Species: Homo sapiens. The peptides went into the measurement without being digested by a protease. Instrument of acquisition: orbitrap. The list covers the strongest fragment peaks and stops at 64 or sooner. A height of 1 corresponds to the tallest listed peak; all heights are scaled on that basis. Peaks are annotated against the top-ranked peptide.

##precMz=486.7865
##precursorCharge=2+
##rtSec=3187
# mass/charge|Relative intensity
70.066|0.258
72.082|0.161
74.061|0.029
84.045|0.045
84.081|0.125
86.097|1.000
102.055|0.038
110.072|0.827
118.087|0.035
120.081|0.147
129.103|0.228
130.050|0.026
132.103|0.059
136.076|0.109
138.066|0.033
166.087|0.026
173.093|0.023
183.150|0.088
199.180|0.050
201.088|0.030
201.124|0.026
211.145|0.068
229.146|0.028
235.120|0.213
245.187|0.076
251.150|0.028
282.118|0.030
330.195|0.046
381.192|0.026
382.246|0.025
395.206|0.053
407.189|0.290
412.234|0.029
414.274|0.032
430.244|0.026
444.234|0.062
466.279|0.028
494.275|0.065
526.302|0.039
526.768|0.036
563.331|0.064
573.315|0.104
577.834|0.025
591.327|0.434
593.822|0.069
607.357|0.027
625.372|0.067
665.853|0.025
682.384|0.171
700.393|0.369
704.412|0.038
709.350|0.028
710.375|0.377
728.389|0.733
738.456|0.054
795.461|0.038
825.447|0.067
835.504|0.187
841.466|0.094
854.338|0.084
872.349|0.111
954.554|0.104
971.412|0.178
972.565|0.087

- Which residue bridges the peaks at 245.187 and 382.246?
  Taking the difference yields 137.059, in agreement with histidine (H), residue mass 137.059.

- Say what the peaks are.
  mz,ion
132.103,y1
245.187,y2
382.246,y3
526.302,y5
625.372,y6
738.456,y7
835.504,y8
235.120,b2
591.327,b6
728.389,b7
841.466,b8
607.357,y6-H2O
330.195,b3-H2O
573.315,b6-H2O
710.375,b7-H2O
412.234,b8-H2O^2
563.331,a6
700.393,a7
972.565,p
183.150,internal PL-CO
211.145,internal PL
251.150,internal HI
381.192,internal VSGH
395.206,internal SGHI
70.066,imm(P)
72.082,imm(V)
86.097,imm(L/I)
110.072,imm(H)

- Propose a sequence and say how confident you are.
  * HPLVSGHIL 99%

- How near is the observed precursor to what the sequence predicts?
  Compared with the calculated m/z (486.7849), the error amounts to +3.3 ppm.